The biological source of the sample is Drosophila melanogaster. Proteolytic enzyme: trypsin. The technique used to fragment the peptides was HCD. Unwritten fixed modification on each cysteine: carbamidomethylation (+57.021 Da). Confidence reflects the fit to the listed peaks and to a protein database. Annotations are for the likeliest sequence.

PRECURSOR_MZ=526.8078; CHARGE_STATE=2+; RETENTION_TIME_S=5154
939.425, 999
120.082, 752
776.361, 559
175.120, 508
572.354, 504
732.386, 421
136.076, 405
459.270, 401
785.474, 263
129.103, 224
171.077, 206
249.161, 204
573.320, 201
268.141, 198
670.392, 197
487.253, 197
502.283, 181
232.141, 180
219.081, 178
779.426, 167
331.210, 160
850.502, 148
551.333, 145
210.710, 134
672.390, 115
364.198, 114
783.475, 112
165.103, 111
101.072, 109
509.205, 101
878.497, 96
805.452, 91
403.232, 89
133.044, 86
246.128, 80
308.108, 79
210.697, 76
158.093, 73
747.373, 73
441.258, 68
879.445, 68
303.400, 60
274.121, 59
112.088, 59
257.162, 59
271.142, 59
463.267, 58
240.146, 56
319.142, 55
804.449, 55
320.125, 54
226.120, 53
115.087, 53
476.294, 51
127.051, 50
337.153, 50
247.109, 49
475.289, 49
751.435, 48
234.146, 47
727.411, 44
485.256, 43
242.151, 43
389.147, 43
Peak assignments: 175.12 -> y1 +R, 502.28 -> y4 +PMV, 573.32 -> y5 +A, 672.39 -> y6 +V, 785.47 -> y7 +L, 268.14 -> b2 +[Gln->pyro-Glu]-QR, 551.33 -> b5 +LVA, 779.43 -> b7 +PM, 878.50 -> b8 +V, 158.09 -> y1-NH3, 257.16 -> y2-NH3, 485.26 -> y4-NH3, 364.20 -> b3-NH3, 463.27 -> b4-NH3, 240.15 -> a2, 751.44 -> a7, 850.50 -> a8, 101.07 -> Q immonium, 112.09 -> R-NH3 immonium
Shortlist:
1. [Gln->pyro-Glu]-QRLVAPMVR (99%)
Formula: C46H81N15O11S | Error: +4.7 ppm | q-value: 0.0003 | Measured neutral mass: 1051.601 Da | Stretches of unproven order: Q1-R2, P6-M7
Probable second peptide in the scan: GDFCIQVGR, charge 2, m/z 526.26; its peaks: 232.14 -> y2, 320.13 -> b3, 331.21 -> y3, 459.27 -> y4, 572.35 -> y5, 732.39 -> y6